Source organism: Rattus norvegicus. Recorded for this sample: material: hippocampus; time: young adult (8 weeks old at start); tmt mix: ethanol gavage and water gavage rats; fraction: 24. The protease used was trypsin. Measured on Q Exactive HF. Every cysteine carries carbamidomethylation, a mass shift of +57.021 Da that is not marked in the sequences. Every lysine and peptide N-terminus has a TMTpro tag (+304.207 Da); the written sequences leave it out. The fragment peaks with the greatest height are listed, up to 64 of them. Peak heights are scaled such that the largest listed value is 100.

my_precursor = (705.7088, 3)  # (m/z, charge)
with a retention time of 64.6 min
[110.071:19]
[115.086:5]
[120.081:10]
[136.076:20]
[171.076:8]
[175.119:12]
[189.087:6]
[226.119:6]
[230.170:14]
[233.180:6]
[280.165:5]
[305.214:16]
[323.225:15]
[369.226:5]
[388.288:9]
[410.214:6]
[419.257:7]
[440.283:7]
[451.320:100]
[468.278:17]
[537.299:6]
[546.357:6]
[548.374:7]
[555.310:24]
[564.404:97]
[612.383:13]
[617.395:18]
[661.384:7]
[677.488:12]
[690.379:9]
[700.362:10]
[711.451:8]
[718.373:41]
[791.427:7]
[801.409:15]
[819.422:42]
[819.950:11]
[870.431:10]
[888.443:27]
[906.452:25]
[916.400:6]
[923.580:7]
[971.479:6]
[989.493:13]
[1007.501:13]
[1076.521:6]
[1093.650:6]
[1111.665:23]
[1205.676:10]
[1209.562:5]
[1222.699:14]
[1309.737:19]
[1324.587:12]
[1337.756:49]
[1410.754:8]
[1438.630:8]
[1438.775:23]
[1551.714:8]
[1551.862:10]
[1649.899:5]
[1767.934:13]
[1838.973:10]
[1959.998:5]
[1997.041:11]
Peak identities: 451.320 y1+ +K; 564.404 y2+ +L; 677.488 y3+ +L; 468.278 b1+ +Y; 555.310 b2+ +S; 718.373 b3+ +Y; 819.422 b4+ +T; 906.452 b5+ +S; 1007.501 b6+ +T; 1209.562 b8+ +SD; 1324.587 b9+ +D; 1438.630 b10+ +N; 1551.714 b11+ +L; 537.299 b2-H2O+; 700.362 b3-H2O+; 801.409 b4-H2O+; 888.443 b5-H2O+; 989.493 b6-H2O+; 1076.521 b7-H2O+; 440.283 a1+; 690.379 a3+; 791.427 a4+; 171.076 internal-TS-H2O; 189.087 internal-TS; 136.076 immonium Y; 305.214 tag ion
Putative peptide: YSYTSTSDDNLLK
Certainty: confident, 99%
Error: +0.8 ppm
Protein match: PDIP1 (Kctd13, A6I9J0)
Protein positions: 182-194
Order not fixed by the main ion series: S7-D8